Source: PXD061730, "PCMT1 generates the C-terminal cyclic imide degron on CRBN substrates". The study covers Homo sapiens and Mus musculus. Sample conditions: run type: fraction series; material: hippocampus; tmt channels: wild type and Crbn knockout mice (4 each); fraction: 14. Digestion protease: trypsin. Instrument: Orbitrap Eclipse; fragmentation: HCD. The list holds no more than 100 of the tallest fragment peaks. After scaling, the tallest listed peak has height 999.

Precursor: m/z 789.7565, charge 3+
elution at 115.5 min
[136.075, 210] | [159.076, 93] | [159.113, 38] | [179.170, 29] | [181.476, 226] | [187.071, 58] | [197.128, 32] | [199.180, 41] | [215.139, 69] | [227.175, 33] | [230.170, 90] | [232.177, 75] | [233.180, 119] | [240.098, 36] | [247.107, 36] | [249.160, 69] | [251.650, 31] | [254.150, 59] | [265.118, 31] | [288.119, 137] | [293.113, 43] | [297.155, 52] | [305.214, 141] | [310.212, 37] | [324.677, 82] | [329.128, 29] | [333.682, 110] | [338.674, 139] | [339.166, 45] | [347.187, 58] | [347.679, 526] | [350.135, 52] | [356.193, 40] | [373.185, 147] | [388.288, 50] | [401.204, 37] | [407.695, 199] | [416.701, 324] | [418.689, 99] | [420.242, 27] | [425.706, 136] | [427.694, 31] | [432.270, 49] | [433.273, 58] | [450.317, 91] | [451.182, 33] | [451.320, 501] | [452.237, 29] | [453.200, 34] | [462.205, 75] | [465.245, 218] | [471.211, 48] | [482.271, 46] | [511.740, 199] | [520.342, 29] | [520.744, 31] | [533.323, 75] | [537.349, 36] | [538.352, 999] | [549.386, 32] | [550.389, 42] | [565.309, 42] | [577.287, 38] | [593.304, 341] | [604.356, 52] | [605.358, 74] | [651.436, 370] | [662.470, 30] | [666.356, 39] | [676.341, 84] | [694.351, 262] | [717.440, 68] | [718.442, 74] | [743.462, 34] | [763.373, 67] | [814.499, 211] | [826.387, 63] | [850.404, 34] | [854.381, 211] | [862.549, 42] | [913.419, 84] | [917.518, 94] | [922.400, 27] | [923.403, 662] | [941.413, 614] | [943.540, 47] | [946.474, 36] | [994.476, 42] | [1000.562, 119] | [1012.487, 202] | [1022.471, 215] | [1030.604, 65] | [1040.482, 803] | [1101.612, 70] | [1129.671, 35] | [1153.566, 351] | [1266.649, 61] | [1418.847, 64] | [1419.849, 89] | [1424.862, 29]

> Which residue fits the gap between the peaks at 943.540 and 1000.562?
The observed gap, 57.022, agrees with the residue mass of glycine (G), 57.021.

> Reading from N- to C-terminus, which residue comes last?
K (lysine).

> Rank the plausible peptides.
[TMTpro]-C[Carbamidomethyl]QTC[Carbamidomethyl]SVILTGEYISK[TMTpro] [0.99]

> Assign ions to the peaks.
ion	m/z
imm. Y	136.075
internal TG	159.076
internal GE	187.071
internal LT-H2O	197.128
internal IL-CO	199.180
internal LT	215.139
internal IL	227.175
internal EY-CO	265.118
internal TGE	288.119
internal EY	293.113
intact tag	305.214
internal GEY	350.135
internal LTGE	401.204
internal TGEY	451.182
y1	451.320
b1	465.245
y2-H2O	520.342
y2	538.352
a2	565.309
b2	593.304
y3	651.436
a3	666.356
b3-H2O	676.341
b3	694.351
y4	814.499
a4	826.387
b4	854.381
a5	913.419
b5-H2O	923.403
b5	941.413
y5	943.540
y6	1000.562
a6	1012.487
b6-H2O	1022.471
b6	1040.482
y7	1101.612
b7	1153.566
b8	1266.649

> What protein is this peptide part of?
Actin-binding LIM protein 3 (ABLIM3, O94929, Homo sapiens), residues 178 to 192; the same sequence is also encoded elsewhere (other genes: 1).

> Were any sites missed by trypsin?
Count: 0.